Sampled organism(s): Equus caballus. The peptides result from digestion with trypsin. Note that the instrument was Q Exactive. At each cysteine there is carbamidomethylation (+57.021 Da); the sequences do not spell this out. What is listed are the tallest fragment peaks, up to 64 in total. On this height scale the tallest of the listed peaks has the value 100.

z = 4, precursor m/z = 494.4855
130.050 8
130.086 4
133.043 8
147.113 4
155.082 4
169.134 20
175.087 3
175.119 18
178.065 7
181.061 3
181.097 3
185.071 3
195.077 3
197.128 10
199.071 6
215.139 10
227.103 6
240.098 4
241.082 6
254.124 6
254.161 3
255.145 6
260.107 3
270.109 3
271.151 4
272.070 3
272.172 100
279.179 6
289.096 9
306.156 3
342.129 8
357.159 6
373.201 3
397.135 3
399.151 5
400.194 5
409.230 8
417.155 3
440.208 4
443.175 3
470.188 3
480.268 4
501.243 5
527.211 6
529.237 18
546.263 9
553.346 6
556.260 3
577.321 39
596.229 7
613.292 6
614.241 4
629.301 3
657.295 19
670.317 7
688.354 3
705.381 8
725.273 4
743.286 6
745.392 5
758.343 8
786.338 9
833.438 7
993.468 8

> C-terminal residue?
R (arginine).

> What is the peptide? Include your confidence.
NREEQEPVCQQPAHPR (99%)

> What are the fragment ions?
272.172,y2
577.321,y5
169.134,internal-PV-28
657.295,b5
175.119,y1
529.237,b4
197.128,internal-PV
289.096,internal-CQ
786.338,b6
133.043,imm(C(cam))
705.381,y6
409.230,y3
993.468,y8
758.343,a6
833.438,y7
357.159,internal-PVC
254.124,b2-17
255.145,y2-17
227.103,internal-EP
501.243,a4
400.194,b3
271.151,b2
480.268,y4
254.161,y2-18
417.155,internal-CQQ
688.354,y6-17
260.107,internal-VC
306.156,internal-PAH
629.301,a5

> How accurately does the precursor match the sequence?
We calculate m/z 494.4854, so the error is +0.1 ppm.

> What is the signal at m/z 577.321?
The ion y5 gives the peak at m/z 577.321; it corresponds to the last 5 residues (PAHPR), charge 1+.

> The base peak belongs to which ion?
The signal at m/z 272.172 is annotated y2: the last 2 residues (PR), charge 1+.